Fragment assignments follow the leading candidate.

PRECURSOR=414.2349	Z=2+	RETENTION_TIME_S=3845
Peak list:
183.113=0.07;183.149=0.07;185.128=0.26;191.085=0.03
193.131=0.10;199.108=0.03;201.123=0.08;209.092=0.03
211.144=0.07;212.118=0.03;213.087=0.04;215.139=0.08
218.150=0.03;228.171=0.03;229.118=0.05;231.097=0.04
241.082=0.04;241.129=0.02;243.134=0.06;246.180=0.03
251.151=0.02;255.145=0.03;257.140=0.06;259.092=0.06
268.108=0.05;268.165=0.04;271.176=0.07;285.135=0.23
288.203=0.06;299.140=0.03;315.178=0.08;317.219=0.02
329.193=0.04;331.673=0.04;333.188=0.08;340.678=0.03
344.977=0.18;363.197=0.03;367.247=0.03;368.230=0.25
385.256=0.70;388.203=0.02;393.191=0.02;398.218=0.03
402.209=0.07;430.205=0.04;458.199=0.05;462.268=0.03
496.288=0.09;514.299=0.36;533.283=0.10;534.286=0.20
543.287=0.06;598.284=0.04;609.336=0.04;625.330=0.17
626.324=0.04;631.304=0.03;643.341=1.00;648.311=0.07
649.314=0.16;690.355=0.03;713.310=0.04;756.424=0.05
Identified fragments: y2 +LR 288.203, y3 +P 385.256, y4 +E 514.299, y5 +E 643.341, y6 +L 756.424, b2 +AL 185.128, y2-NH3 271.176, y3-H2O 367.247, y3-NH3 368.230, y4-H2O 496.288, y5-H2O 625.330, internal PL-CO 183.149, internal PL 211.144, internal LE-CO 215.139, internal EE-CO 231.097, internal EE-H2O 241.082, internal LE 243.134, internal EE 259.092
Sequence: ALEEPLR
Confidence: 99%
Modified residues: none; Formula: C36H62N10O12; Precursor mass error: +0.5 ppm; Explained intensity: 57%; Bond coverage: 5 of 6; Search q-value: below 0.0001; Protein match: Chaperonin GroEL (groEL, Q8KF02); Location: 446-452; Taxon: Chlorobaculum tepidum; Stretches of unproven order: L6-R7

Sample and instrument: Biological source: Chlorobaculum tepidum TLS. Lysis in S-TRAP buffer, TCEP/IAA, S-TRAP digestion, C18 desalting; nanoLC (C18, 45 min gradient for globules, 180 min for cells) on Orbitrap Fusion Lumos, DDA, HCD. Experimental condition: material: whole cell lysate; time: 40 hours post incubation. Protein digestion was performed with trypsin. Fragmentation: HCD.